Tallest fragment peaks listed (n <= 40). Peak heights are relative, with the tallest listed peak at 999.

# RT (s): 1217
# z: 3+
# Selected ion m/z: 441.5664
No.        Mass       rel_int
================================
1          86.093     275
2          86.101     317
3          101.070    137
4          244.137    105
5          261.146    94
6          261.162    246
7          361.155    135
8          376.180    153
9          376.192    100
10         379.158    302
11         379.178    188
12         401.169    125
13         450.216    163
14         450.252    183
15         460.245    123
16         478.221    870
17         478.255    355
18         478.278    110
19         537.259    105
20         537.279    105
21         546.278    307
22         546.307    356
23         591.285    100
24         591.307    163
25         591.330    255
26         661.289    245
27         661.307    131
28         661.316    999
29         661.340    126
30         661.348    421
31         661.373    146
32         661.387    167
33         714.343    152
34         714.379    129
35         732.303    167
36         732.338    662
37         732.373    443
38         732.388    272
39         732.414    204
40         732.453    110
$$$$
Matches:
1. [-17.0265]-QKEEAYLLFAK, probability 0.60
2. EKGSNRLSMGSR at M+1, probability 0.15
The evidence is split between these peptides.
Assignments (first sequence): 732.303 b6 | 86.093 imm. L/I | 101.070 imm. Q

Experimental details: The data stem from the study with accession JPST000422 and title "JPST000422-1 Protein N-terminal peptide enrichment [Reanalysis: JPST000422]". Experimental condition: run type: fraction series; organism: Homo sapiens; strain: HEK293T; material: cells; extract: TrypN digest, SCX salt gradient fractionation; fraction: SCX fraction 17. Digestion protease: trypsin. MS used: Orbitrap Fusion Lumos.